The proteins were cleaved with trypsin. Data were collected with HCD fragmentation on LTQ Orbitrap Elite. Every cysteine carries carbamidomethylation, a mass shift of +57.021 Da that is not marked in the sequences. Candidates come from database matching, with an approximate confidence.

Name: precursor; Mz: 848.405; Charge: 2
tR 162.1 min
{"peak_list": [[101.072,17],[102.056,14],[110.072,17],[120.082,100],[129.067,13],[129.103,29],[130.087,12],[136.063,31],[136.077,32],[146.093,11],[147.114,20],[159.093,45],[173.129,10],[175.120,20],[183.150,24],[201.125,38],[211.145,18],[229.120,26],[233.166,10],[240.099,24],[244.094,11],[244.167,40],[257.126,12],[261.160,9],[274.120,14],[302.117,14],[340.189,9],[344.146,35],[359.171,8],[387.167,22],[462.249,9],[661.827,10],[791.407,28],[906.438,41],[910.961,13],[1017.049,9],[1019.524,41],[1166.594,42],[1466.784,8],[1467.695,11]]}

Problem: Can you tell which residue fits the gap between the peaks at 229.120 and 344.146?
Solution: The peaks are 115.026 apart, matching aspartate (D) with residue mass 115.027.

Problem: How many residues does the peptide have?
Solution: Peptide length = 13 residues.

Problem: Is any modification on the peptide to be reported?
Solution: No.

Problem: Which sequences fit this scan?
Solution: VEDWFIDSLETWR
Probability correct: 0.90

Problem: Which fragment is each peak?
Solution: immonium E 102.056 | immonium F 120.082 | immonium W 159.093 | y1 175.120 | a2 201.125 | b2 229.120 | int FI-CO 233.166 | int FI 261.160 | int DW-CO 274.120 | int DW 302.117 | b3 344.146 | y3 462.249 | y6 791.407 | y7 906.438 | y8 1019.524 | y9 1166.594 | y11 1467.695

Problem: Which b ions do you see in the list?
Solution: b2 and b3.

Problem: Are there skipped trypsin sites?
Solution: No missed cleavages.